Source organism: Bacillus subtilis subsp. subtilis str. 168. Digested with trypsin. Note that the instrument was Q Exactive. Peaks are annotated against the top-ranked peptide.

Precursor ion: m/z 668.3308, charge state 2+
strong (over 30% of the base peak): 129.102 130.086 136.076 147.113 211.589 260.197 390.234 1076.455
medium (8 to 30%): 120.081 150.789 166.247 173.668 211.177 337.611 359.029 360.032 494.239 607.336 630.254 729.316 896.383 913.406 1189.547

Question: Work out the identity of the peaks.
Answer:
| m/z | ion |
|---|---|
| 147.113 | y(1) +K |
| 260.197 | y(2) +L |
| 607.336 | y(5) +PSY |
| 630.254 | b(5) |
| 729.316 | b(6) +V |
| 913.406 | b(8) +PS |
| 1076.455 | b(9) +Y |
| 1189.547 | b(10) +L |
| 129.102 | y(1)-18 |
| 130.086 | y(1)-17 |
| 896.383 | b(8)-17 |
| 136.076 | Y immonium |

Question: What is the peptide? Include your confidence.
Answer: {"NERDDVPSYLK": "secure, 99%"}

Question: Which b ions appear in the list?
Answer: b5, b6, b8, b9 and b10.

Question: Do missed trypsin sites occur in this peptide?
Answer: Yes, 1; the enzyme did not cut after R3.

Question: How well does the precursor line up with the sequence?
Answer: The calculated value is m/z 668.3306, and the resulting error is +0.3 ppm.